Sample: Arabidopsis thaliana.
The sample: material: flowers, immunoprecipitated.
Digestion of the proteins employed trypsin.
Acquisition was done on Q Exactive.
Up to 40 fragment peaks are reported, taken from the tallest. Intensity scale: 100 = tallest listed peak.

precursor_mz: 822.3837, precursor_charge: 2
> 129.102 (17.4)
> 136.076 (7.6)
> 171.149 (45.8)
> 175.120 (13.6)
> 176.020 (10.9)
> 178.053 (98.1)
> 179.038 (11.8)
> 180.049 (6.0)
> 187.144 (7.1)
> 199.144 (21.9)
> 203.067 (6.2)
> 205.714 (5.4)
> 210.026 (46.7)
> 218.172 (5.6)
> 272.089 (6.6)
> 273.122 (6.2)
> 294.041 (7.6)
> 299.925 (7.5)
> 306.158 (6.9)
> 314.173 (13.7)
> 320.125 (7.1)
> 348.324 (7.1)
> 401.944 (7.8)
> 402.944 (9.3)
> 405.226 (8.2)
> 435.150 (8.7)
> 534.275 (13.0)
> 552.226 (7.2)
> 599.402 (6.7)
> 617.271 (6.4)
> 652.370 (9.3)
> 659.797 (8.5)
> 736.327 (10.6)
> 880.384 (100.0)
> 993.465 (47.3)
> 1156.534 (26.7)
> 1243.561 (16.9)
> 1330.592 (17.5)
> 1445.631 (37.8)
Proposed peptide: VVDSSYLGSSDEVMR (very strong)
Calculated mass: 1642.7509 Da
Precursor error: +1.2 ppm
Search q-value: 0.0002
Precursor neutral mass: 1642.753 Da
Residues the ladder does not order: G8-S9, S10-D11
Labelled peaks: 136.076 imm. Y | 171.149 a2 | 175.120 y1 | 199.144 b2 | 203.067 internal DS | 306.158 y2 | 314.173 b3 | 405.226 y3 | 534.275 y4 | 736.327 y6 | 880.384 y8 | 993.465 y9 | 1156.534 y10 | 1243.561 y11 | 1330.592 y12 | 1445.631 y13